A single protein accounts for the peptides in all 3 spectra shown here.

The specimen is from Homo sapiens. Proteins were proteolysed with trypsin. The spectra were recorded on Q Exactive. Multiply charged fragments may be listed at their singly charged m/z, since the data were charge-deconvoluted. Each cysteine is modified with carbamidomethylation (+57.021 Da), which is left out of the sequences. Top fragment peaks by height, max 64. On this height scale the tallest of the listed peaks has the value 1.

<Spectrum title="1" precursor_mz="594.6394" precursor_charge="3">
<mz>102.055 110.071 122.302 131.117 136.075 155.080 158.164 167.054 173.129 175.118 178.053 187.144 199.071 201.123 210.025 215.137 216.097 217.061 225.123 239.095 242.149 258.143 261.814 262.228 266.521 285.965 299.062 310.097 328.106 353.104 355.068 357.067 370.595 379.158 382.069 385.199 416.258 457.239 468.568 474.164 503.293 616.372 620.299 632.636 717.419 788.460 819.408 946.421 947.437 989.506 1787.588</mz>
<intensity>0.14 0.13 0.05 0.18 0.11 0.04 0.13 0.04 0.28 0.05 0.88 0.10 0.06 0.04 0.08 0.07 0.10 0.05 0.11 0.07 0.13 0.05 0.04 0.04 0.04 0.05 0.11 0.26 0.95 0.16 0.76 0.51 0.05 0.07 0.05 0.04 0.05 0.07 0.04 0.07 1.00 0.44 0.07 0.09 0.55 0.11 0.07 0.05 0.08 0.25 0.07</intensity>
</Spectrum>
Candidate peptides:
- LQSQYASSEATISQLR	almost certain
Identified fragments: 175.118 (y1) | 416.258 (y3) | 503.293 (y4) | 616.372 (y5) | 717.419 (y6) | 788.460 (y7) | 242.149 (b2) | 457.239 (b4) | 620.299 (b5) | 225.123 (b2-17) | 379.158 (int(SQY)) | 102.055 (imm E) | 136.075 (imm Y)

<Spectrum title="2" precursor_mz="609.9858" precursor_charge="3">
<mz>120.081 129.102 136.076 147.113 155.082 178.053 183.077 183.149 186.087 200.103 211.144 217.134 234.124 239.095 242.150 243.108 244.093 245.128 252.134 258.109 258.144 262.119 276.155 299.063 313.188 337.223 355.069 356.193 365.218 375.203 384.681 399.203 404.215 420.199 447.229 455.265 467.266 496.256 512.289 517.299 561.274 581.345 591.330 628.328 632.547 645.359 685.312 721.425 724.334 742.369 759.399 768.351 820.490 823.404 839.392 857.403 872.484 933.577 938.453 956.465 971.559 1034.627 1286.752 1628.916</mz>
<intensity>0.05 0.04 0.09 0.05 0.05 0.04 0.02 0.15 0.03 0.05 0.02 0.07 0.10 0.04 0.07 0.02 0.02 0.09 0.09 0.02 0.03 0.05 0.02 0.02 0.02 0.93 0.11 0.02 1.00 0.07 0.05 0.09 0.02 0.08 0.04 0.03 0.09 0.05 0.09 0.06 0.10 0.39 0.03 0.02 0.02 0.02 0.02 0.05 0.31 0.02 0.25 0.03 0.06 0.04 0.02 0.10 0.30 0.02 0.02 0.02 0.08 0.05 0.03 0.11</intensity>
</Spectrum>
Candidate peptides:
- IQAGEGETAVLNQLQEK	almost certain
Identified fragments: 147.113 (y1) | 276.155 (y2) | 404.215 (y3) | 517.299 (y4) | 645.359 (y5) | 759.399 (y6) | 872.484 (y7) | 971.559 (y8) | 242.150 (b2) | 313.188 (b3) | 685.312 (b7) | 857.403 (b9) | 956.465 (b10) | 129.102 (y1-18) | 258.144 (y2-18) | 628.328 (y5-17) | 742.369 (y6-17) | 768.351 (b8-18) | 839.392 (b9-18) | 938.453 (b10-18)

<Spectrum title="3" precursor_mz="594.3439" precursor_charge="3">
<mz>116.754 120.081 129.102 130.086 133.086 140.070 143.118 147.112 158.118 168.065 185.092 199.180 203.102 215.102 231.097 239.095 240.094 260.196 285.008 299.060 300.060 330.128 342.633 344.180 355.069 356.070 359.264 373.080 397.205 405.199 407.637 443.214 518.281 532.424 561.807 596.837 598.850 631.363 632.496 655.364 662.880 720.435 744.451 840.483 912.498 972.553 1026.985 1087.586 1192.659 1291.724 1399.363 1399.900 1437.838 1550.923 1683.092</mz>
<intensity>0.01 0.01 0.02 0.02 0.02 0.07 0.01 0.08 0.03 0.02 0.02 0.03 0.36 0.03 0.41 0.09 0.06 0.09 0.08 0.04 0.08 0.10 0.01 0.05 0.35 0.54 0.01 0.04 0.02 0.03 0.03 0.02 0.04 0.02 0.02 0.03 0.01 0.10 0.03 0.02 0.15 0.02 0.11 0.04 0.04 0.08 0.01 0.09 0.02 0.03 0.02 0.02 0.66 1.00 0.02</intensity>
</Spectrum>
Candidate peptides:
- TELLQRPGIEDVAVLK	almost certain
Identified fragments: 147.112 (y1) | 260.196 (y2) | 359.264 (y3) | 598.850 (y11(2+)) | 662.880 (y12(2+)) | 1437.838 (y13) | 1550.923 (y14) | 840.483 (y15(2+)) | 231.097 (b2) | 344.180 (b3) | 129.102 (y1-18) | 130.086 (y1-17) | 203.102 (a2) | 215.102 (int(DV)) | 397.205 (int(PGIE))

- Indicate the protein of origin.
  Early endosome antigen 1 (EEA1, Q15075).

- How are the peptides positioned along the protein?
  TELLQRPGIEDVAVLK (212-227), LQSQYASSEATISQLR (258-273), IQAGEGETAVLNQLQEK (553-569).

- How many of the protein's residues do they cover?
  They account for 49 of the protein's 1411 residues (3%).